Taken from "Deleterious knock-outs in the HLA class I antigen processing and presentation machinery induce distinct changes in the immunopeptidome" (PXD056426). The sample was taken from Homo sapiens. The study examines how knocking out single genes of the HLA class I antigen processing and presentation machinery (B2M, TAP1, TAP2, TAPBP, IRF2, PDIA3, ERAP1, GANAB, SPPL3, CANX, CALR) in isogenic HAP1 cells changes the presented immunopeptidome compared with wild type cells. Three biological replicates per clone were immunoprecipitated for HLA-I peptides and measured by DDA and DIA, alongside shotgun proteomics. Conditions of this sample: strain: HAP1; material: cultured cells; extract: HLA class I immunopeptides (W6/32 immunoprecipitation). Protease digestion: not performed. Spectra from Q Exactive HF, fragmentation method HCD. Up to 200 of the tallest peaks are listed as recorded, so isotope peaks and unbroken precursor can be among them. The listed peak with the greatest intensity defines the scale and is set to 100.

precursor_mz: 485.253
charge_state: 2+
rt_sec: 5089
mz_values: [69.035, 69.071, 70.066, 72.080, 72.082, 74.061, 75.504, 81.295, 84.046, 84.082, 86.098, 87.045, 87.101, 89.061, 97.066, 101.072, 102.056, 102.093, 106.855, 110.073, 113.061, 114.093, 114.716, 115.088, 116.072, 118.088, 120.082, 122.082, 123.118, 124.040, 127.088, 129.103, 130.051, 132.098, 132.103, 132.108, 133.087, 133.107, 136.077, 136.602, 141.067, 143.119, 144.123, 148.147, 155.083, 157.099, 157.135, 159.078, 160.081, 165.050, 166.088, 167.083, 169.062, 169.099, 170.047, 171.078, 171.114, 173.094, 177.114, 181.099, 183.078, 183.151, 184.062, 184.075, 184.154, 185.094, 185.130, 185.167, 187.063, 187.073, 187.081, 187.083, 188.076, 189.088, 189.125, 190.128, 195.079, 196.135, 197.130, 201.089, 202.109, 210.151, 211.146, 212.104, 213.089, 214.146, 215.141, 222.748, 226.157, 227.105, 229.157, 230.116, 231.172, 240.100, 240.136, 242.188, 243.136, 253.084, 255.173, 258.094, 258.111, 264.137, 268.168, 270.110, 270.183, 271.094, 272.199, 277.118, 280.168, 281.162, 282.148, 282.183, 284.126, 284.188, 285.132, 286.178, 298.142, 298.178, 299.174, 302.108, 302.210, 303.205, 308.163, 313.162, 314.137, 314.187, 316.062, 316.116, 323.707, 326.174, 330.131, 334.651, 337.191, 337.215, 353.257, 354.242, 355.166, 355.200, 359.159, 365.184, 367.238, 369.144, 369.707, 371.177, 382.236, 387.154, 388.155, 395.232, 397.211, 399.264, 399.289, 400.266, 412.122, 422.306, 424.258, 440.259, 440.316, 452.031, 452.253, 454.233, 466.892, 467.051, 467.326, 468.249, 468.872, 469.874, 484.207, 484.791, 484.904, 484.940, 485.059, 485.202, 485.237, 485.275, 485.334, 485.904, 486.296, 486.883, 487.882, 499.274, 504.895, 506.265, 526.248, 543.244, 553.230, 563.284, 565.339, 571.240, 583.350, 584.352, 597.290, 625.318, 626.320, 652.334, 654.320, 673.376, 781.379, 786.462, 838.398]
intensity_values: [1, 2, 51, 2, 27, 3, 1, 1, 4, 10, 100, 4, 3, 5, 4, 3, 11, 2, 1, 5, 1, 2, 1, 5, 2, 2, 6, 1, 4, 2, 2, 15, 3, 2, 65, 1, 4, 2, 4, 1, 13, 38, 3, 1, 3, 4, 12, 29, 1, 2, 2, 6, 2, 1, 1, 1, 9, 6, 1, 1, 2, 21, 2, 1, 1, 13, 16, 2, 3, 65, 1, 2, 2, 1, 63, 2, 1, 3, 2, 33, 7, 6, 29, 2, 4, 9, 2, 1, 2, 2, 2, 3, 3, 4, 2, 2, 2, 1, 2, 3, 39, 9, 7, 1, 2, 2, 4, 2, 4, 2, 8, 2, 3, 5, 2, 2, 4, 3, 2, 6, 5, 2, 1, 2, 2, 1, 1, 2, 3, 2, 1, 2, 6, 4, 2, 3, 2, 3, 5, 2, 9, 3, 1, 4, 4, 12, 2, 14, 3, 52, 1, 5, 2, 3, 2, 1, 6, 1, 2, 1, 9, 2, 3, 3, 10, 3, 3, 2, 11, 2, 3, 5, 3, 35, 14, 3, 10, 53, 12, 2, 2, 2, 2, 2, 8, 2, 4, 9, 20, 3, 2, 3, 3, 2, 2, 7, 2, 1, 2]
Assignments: y1 at 132.103; y2 at 189.125; y3 at 302.210; y4 at 399.264; y6 at 583.350; b2 at 187.073; b3 at 258.111; b4 at 387.154; b6 at 571.240; b8 at 781.379; b9 at 838.398; y1-H2O at 114.093; y2-H2O at 171.114; y6-H2O at 565.339; b2-H2O at 169.062; b3-H2O at 240.100; b4-H2O at 369.144; b6-H2O at 553.230; a2 at 159.078; a3 at 230.116; a4 at 359.159; a6 at 543.244; PS-CO internal at 157.099; PS-H2O internal at 167.083; EA-CO internal at 173.094; EA-H2O internal at 183.078; PL-CO internal at 183.151; PS internal at 185.094; EA internal at 201.089; PL internal at 211.146; EP internal at 227.105; PSP-H2O internal at 264.137; PLG internal at 268.168; SPL-H2O internal at 280.168; PSP internal at 282.148; AEP internal at 298.142; SPL internal at 298.178; EPS internal at 314.137; EAE internal at 330.131; SPLG internal at 355.200; PSPL internal at 395.232; PSPLG internal at 452.253; P immonium at 70.066; E-H2O immonium at 84.046; L/I immonium at 86.098; E immonium at 102.056; L/I immonium isotope at 87.101; y1 isotope at 133.107; a2 isotope at 160.081; PL-CO internal isotope at 184.154; b2 isotope at 188.076; y2 isotope at 190.128; b4 isotope at 388.155; y4 isotope at 400.266; y6 isotope at 584.352
Peptide call: GEAEPSPLGL
Confidence: 99%
Molecular formula: C42H68N10O16 | Calculated mass: 968.4815 Da | Bond coverage: 7 of 9 | From protein: Choline kinase alpha (CHKA, P35790) | Taxon: Homo sapiens | Neutral mass: 968.491 Da